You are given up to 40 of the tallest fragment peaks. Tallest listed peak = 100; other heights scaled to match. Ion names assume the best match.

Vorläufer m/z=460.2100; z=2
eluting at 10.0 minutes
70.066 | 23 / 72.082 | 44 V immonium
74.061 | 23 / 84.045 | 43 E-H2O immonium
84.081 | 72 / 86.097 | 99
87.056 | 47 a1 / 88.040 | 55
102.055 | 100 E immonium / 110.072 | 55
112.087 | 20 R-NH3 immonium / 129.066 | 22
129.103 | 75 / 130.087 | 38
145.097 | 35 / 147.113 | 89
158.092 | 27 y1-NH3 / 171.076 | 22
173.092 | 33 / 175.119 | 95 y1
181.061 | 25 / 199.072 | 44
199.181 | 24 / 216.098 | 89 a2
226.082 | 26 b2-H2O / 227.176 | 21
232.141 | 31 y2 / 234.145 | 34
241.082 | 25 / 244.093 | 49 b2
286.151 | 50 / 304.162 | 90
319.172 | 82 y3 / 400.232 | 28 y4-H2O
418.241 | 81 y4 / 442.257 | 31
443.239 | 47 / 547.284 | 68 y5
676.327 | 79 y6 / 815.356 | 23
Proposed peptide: NEEEVSGR
Probability correct: 0.99
Mass error: +1.3 ppm
Matched intensity: 46%
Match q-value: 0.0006
Protein's organism: Caenorhabditis elegans
Residues whose order the peaks leave open: N1-E2

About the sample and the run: The study's record names Caenorhabditis elegans and Homo sapiens. The protein sample was treated with trypsin for digestion. Fragmentation: HCD; instrument: Q Exactive HF.